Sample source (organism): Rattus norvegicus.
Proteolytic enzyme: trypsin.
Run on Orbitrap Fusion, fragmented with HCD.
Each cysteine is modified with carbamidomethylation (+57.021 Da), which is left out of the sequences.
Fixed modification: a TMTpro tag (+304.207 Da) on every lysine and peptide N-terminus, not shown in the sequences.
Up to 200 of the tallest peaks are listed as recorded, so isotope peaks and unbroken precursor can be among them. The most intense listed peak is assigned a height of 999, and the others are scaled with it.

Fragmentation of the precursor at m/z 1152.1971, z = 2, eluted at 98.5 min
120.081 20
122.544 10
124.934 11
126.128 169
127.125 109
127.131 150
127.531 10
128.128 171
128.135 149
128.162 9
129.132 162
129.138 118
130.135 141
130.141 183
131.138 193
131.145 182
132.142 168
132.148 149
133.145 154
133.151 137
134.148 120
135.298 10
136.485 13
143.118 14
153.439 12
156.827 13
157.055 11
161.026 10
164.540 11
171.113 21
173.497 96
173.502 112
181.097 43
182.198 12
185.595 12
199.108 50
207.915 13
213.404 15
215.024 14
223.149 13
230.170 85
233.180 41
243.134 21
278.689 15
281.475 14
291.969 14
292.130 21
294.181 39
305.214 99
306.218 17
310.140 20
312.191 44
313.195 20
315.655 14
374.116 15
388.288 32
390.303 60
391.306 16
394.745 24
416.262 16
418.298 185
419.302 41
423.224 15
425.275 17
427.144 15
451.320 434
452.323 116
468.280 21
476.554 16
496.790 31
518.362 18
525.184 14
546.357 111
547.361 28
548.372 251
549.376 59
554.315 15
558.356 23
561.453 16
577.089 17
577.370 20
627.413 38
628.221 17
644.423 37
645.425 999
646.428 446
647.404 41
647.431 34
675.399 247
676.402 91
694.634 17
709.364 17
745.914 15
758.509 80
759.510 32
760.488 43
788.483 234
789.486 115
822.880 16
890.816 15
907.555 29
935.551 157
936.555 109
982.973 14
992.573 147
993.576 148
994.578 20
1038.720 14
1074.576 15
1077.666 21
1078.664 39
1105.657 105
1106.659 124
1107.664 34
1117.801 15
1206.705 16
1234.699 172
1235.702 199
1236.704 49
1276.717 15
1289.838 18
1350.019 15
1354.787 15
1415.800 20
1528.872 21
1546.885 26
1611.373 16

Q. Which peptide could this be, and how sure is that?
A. LQELFGLEPTIIPPK (near certain)

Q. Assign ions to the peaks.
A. 120.081 F immonium | 126.128 tag reporter | 127.125 tag reporter | 127.131 tag reporter | 128.128 tag reporter | 128.135 tag reporter | 129.132 tag reporter | 129.138 tag reporter | 130.135 tag reporter | 130.141 tag reporter | 131.138 tag reporter | 131.145 tag reporter | 132.142 tag reporter | 132.148 tag reporter | 133.145 tag reporter | 133.151 tag reporter | 134.148 tag reporter | 143.118 internal GL-CO | 171.113 internal GL | 181.097 internal PT-H2O | 199.108 internal PT | 243.134 internal EL | 294.181 internal PTI-H2O | 305.214 intact tag | 306.218 intact tag 13C | 312.191 internal PTI | 313.195 internal PTI 13C | 390.303 a1 | 391.306 a1 13C | 418.298 b1 | 419.302 b1 13C | 425.275 internal PTII | 451.320 y1 | 452.323 y1 13C | 518.362 a2 | 546.357 b2 | 547.361 b2 13C | 548.372 y2 | 549.376 y2 13C | 627.413 y3-H2O | 645.425 y3 | 646.428 y3 13C | 647.404 a3 | 647.431 y3 13C2 | 675.399 b3 | 676.402 b3 13C | 758.509 y4 | 759.510 y4 13C | 760.488 a4 | 788.483 b4 | 789.486 b4 13C | 907.555 a5 | 935.551 b5 | 936.555 b5 13C | 992.573 b6 | 993.576 b6 13C | 994.578 b6 13C2 | 1077.666 a7 | 1105.657 b7 | 1106.659 b7 13C | 1107.664 b7 13C2 | 1206.705 a8 | 1234.699 b8 | 1235.702 b8 13C | 1236.704 b8 13C2

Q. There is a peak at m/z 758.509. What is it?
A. The signal at m/z 758.509 is annotated y4: the last 4 residues (IPPK), charge 1+.

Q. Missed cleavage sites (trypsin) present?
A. Count: 0.

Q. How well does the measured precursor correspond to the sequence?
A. The calculated value is m/z 1152.1972, and the resulting error is 0.0 ppm.